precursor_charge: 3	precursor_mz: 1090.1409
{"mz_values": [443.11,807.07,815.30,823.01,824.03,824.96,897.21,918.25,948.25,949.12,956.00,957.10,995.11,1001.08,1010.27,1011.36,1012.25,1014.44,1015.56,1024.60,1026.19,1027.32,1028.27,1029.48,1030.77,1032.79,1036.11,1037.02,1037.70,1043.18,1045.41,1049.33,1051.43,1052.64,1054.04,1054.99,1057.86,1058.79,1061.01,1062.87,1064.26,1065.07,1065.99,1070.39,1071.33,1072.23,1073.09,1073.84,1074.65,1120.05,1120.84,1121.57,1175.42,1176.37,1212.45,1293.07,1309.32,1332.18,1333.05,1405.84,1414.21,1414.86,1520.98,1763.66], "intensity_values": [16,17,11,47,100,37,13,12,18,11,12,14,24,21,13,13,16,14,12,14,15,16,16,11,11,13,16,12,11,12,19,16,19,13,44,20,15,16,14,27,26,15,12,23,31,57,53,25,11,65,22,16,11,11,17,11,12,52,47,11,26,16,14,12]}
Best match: EYLLAC[Carbamidomethyl]DFYEDQESPVADLLQYYPDPD
P(correct): 90%
Formula: C148H206N30O52S | Calculated mass: 3267.4118 Da | Mass error: -3.3 ppm | Bonds covered: 8 of 26 | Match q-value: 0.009 | Cleavage: one end was not made by the enzyme | Residues the ladder does not order: E1-F8, E10-S14, P15-D18, Q21-Y22, P24-D27
Explained peaks:
443.11	y4
897.21	y7
1010.27	y8
1012.25	b8
1175.42	b9
1763.66	b14
1073.84	b18++
1332.18	b22++

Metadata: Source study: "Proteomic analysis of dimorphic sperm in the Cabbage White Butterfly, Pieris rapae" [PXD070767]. Sample organism: Pieris rapae rapae. The sample: health: wild-caught adult male. Peptides were generated by digestion with trypsin. Note that the data were acquired on Orbitrap Fusion Lumos with CID fragmentation. MS2 resolution: low (0.5 m/z tolerance).